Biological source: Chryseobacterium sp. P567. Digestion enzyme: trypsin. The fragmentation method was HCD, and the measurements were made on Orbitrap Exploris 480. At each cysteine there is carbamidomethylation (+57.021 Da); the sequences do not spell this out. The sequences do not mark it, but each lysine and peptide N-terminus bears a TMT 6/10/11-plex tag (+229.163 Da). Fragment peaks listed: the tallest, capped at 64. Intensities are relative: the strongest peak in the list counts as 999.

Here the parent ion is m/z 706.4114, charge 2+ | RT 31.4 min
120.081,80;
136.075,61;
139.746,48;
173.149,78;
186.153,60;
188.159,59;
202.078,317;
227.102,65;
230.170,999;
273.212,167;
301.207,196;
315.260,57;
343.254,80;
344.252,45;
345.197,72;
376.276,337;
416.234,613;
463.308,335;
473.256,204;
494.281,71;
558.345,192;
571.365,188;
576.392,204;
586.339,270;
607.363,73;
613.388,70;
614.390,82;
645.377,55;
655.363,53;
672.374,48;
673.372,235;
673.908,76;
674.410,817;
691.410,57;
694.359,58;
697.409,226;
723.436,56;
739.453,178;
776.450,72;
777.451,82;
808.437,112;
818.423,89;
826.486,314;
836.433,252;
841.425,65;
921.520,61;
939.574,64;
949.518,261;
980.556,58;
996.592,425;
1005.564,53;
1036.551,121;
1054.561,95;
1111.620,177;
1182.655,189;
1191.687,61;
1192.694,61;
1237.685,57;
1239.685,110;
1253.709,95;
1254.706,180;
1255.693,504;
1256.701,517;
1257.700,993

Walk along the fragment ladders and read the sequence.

Precursor record: m/z 706.4114 | charge 2+ | neutral mass 1410.808 Da.

y ladder, starting at 19.018 for water plus a proton, read from the C-terminus:
y1 376.276: +357.258 = K(+229.16)
y2 463.308: +87.032 = S
y3 576.392: +113.084 = L/I
y4 739.453: +163.061 = Y
y5 826.486: +87.033 = S
y6 939.574: +113.088 = L/I
y7 996.592: +57.018 = G
y8 1111.620: +115.028 = D
Remaining mass between the last y ion and MH+: 300.20 = A with the terminal +229.16

The b series goes from the N-terminus, and its starting value is a proton (1.007):
b1 301.207: +300.200 = A with the terminal +229.16
b2 416.234: +115.027 = D
b3 473.256: +57.022 = G
b4 586.339: +113.083 = L/I
b5 673.372: +87.033 = S
b6 836.433: +163.061 = Y
b7 949.518: +113.085 = L/I
b8 1036.551: +87.033 = S
MH+ minus water minus the last b ion: 357.25 = K(+229.16)

Match = ADGLSYLSK, mass (calc.) = 1410.812 Da. These steps cannot tell L from I.

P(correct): 99%
Ions assigned: 230.170 (whole tag), 416.234 (b2+), 996.592 (y7+), 376.276 (y1+), 463.308 (y2+), 826.486 (y5+), 586.339 (b4+), 949.518 (b7+), 836.433 (b6+), 673.372 (b5+), 697.409 (precursor-H2O++), 473.256 (b3+), 576.392 (y3+), 301.207 (b1+), 558.345 (a4+), 739.453 (y4+), 1111.620 (y8+), 273.212 (a1+), 1036.551 (b8+), 808.437 (a6+), 818.423 (b6-H2O+), 939.574 (y6+), 921.520 (a7+), 136.075 (immonium Y), 645.377 (a5+), 655.363 (b5-H2O+)